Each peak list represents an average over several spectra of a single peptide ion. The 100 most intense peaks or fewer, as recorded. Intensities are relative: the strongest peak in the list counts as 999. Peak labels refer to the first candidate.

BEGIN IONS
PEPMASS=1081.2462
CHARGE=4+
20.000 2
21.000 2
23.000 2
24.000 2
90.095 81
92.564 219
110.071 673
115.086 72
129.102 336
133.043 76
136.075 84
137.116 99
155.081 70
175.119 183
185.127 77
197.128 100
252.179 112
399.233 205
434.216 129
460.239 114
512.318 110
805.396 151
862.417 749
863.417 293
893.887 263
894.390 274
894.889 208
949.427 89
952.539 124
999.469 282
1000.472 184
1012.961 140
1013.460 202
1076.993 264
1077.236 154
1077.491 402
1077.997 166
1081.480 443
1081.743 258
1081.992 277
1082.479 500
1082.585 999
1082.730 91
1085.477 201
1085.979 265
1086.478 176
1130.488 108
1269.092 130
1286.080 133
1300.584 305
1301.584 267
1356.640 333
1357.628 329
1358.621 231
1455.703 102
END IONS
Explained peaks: 175.12 y1+ +R, 434.22 y3+ +QM, 805.40 y7+, 862.42 y8+ +G, 999.47 y9+ +H, 1300.58 y12+ +PTC, 893.89 y16++, 1085.48 y20++, 399.23 b3+ +EIR, 512.32 b4+ +I, 952.54 b8+, 1356.64 b11+ +EC[Carbamidomethyl]D, 1455.70 b12+ +V, 1012.96 b18++, 1076.99 b19++ +K, 155.08 PG internal, 110.07 imm(H), 133.04 imm(C(cam)), 863.42 y8+ isotope, 894.39 y16++ isotope, 894.89 y16++ 2nd isotope, 1000.47 y9+ isotope, 1013.46 b18++ isotope, 1077.49 b19++ isotope, 1078.00 b19++ 2nd isotope, 1085.98 y20++ isotope, 1086.48 y20++ 2nd isotope, 1301.58 y12+ isotope, 1357.63 b11+ isotope, 1358.62 b11+ 2nd isotope
Suggested sequence: EIRIPTLEEC[Carbamidomethyl]DVC[Carbamidomethyl]HGSGAKPGTQPQTC[Carbamidomethyl]PTCHGSGQVQMR
Confidence in the match: 90%
Next best: none found
Calculated mass: 4320.9555 Da | Intensity explained: 62% | Backbone bonds with an ion: 14 of 38

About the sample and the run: Species sampled: Escherichia coli. Fragmentation method: HCD.